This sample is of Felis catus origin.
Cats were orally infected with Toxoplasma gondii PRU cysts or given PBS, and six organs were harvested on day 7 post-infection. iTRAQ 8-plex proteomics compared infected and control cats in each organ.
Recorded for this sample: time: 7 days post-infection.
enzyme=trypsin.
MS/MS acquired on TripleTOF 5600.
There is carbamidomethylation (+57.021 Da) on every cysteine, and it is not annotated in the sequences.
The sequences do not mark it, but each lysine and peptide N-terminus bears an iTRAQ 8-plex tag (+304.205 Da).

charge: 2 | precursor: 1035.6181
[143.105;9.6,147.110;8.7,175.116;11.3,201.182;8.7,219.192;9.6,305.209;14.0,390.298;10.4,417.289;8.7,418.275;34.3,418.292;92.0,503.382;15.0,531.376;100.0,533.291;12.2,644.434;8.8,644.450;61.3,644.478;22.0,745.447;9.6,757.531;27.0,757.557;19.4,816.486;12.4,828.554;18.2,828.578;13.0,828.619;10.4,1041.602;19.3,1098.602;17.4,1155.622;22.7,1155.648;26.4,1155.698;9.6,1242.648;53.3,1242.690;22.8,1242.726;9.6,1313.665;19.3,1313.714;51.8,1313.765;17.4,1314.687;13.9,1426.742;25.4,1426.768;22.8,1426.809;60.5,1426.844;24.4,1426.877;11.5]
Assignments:
175.12: y1 +R
533.29: y4 +NIM
745.45: y6 +LV
816.49: y7 +A
1041.60: y9 +PQ
1098.60: y10 +G
1155.62: y11 +G
1242.65: y12 +S
1313.71: y13 +A
1426.77: y14 +L
418.29: b1 +L
531.38: b2 +I
644.45: b3 +I
757.56: b4 +L
828.58: b5 +A
390.30: a1
503.38: a2
305.21: tag ion
First choice: LIILASGGPQALVNIMR
Estimated confidence: high, 99%
PTMs: only the fixed ones
Calculated monoisotopic mass: 2069.2338 Da
Bonds covered: 12 of 16
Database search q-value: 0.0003
Protein: Catenin beta 1 (CTNNB1, A0ABI7WMP4)
Species: Felis catus
Precursor neutral mass: 2069.222 Da
Order taken from the database: P9-Q10, L12-V13, N14-M16